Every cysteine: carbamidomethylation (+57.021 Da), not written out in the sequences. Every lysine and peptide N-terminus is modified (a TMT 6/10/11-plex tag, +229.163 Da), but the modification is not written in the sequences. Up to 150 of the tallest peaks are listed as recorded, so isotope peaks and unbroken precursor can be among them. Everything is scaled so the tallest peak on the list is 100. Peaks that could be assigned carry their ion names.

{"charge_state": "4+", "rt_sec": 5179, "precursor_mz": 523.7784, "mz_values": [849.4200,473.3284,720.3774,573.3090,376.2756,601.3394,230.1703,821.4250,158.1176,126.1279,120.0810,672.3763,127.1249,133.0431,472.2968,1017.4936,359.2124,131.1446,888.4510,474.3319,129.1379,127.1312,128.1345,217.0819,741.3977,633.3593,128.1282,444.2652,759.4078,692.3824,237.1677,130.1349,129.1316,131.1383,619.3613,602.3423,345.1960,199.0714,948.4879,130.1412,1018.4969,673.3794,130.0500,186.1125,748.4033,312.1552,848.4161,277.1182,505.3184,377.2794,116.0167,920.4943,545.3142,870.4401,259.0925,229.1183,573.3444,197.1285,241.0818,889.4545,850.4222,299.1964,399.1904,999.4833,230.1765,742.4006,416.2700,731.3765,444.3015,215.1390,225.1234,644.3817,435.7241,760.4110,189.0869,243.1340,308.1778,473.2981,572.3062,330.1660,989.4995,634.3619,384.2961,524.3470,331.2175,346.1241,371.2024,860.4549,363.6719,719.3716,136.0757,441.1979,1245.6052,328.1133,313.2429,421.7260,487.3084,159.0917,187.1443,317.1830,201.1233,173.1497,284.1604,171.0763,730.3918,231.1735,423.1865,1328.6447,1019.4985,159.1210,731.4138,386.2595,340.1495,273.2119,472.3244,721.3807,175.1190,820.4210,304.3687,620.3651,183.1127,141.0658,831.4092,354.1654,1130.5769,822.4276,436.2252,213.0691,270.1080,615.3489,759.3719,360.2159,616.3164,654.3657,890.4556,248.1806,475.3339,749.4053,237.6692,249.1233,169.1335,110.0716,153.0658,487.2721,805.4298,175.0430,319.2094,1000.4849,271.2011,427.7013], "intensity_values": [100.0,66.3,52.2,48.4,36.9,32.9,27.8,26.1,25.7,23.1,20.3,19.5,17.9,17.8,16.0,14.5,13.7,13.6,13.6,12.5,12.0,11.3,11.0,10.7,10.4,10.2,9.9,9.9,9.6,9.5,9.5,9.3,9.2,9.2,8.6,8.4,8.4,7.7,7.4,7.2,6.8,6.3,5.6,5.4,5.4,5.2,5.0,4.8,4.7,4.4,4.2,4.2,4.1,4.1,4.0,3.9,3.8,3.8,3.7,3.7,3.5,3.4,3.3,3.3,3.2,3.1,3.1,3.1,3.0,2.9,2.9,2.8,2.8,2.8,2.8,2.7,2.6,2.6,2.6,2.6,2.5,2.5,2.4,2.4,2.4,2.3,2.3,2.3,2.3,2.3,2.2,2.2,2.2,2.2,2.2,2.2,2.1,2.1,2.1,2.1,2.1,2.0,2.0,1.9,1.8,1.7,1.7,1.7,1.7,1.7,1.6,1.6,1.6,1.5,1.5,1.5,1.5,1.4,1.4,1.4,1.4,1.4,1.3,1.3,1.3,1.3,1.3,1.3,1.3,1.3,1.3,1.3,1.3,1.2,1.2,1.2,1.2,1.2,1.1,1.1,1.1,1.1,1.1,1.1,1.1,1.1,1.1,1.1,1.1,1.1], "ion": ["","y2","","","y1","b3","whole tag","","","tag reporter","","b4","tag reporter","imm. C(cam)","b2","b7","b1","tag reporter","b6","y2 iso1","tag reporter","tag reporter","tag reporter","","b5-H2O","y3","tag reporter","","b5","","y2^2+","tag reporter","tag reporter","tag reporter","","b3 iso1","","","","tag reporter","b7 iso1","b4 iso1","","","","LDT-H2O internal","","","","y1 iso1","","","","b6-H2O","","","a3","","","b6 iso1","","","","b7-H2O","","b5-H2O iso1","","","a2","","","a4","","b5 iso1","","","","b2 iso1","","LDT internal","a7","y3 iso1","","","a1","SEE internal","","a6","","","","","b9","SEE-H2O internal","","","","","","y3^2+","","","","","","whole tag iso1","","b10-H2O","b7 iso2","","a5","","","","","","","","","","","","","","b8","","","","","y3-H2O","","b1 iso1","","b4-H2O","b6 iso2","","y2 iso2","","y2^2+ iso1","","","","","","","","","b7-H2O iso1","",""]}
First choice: ELEASEELDTICPK
Chance of being right: 99%
Mods: only the fixed ones
Calculated mass: 2091.0811 Da
Precursor mass error: +1.6 ppm
Share of listed intensity explained: 51%
Backbone bonds with an ion: 12 of 13
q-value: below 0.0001
Protein: Glutaredoxin-3 (GLRX3, O76003)
Residues: 218-231

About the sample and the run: The biological source of the sample is Homo sapiens. Sample details: run type: fraction series; material: cells; fraction: 2. The enzyme used for digestion was trypsin. Spectra were recorded on Q Exactive HF using HCD fragmentation.